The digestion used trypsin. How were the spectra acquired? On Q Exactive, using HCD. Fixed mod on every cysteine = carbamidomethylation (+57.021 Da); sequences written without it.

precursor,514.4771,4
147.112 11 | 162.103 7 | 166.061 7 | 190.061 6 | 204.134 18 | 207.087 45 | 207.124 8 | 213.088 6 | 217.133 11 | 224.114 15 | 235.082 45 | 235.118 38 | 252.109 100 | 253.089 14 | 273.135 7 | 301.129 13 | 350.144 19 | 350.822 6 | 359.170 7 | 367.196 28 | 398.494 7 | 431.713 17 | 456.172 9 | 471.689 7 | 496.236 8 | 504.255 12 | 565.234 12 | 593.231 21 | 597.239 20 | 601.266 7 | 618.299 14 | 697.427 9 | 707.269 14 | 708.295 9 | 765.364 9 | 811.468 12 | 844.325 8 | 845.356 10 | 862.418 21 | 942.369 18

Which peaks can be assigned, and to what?
147.112 y1 | 204.134 y2 | 207.124 int(HP-CO) | 213.088 int(PD) | 224.114 a2 | 235.082 b2-NH3 | 235.118 int(HP) | 252.109 b2 | 273.135 int(HY-CO) | 301.129 int(HY) | 350.144 int(PHD) | 359.170 int(PFN) | 367.196 y3 | 398.494 b10 3+ | 431.713 y7 2+ | 456.172 int(NPDE) | 504.255 y4 | 565.234 a5 | 593.231 b5 | 597.239 b10 2+ | 601.266 y5-NH3 | 618.299 y5 | 707.269 b6 | 765.364 y6 | 844.325 b7 | 845.356 y14-NH3 2+ | 862.418 y7

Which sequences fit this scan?
HNPDENHPHDPFNHYGK
Estimated confidence: 99%

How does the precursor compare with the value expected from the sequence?
Using the theoretical m/z of 514.4768, one obtains an error of +0.7 ppm.

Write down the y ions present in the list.
y1, y2, y3, y4, y5, y6 and y7.